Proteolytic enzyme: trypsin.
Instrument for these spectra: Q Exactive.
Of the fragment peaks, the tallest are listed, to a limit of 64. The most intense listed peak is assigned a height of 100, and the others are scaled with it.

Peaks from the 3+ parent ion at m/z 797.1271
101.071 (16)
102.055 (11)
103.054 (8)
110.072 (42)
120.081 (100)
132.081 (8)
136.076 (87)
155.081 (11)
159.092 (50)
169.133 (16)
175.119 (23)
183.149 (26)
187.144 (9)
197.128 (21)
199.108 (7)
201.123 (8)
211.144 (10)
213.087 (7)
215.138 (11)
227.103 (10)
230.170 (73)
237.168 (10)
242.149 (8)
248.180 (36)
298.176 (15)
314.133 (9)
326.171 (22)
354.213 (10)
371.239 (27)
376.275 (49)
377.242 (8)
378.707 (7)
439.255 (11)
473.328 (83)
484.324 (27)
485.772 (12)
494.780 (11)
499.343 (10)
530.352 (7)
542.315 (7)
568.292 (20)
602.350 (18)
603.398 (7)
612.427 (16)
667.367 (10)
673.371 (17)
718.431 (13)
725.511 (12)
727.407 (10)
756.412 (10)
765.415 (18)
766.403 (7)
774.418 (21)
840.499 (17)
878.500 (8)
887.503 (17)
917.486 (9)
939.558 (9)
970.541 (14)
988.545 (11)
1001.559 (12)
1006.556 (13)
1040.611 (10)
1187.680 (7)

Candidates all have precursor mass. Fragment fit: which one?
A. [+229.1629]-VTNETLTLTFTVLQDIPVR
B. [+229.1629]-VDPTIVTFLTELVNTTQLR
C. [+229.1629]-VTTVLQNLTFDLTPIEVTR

A, peptide [+229.1629]-VTNETLTLTFTVLQDIPVR.

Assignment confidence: almost certain, 99%
Annotated peaks: 120.081 (F immonium) | 230.170 (cleaved tag) | 484.324 (y4) | 371.239 (y3) | 175.119 (y1) | 326.171 (internal DIP) | 774.418 (b5) | 673.371 (b4) | 840.499 (y7) | 887.503 (b6) | 101.071 (Q immonium) | 970.541 (b7-H2O) | 102.055 (E immonium) | 988.545 (b7) | 727.407 (y6) | 354.213 (y3-NH3) | 756.412 (b5-H2O) | 1040.611 (y9) | 939.558 (y8) | 1187.680 (y10)